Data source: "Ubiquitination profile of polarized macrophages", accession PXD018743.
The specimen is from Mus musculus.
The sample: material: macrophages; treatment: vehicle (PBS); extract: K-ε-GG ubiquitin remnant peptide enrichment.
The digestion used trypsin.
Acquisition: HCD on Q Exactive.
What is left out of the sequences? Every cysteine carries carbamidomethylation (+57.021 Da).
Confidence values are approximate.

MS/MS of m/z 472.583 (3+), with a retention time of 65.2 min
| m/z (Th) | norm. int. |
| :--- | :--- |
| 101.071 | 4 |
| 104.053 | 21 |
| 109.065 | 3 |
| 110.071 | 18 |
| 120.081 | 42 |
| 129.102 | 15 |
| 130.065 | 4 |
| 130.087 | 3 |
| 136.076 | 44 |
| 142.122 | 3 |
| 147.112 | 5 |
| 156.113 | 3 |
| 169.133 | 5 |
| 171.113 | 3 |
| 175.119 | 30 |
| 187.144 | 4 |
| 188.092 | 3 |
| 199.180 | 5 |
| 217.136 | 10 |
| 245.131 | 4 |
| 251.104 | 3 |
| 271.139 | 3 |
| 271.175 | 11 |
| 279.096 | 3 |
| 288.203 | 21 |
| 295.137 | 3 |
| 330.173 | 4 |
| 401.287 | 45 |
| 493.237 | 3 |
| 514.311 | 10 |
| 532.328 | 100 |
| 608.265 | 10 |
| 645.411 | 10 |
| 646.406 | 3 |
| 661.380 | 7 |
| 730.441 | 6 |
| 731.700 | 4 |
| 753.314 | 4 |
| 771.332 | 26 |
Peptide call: SK[+114.0429]YDYLMILR
Match confidence: 0.99
Calculated monoisotopic mass: 1414.7279 Da
Cleavages seen: 8 of 9
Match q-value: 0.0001
Organism: Mus musculus
Neutral mass: 1414.727 Da
Stretches of unproven order: S1-K2
Fragment ions: y4 = 532.33; y3 = 401.29; imm. Y = 136.08; y1 = 175.12; b5 = 771.33; y2 = 288.20; imm. M = 104.05; y2-NH3 = 271.18; LM-CO internal = 217.14; b4 = 608.27; y5 = 645.41; LM internal = 245.13; b5-H2O = 753.31; b2 = 330.17; YD-CO internal = 251.10; b3 = 493.24; YD internal = 279.10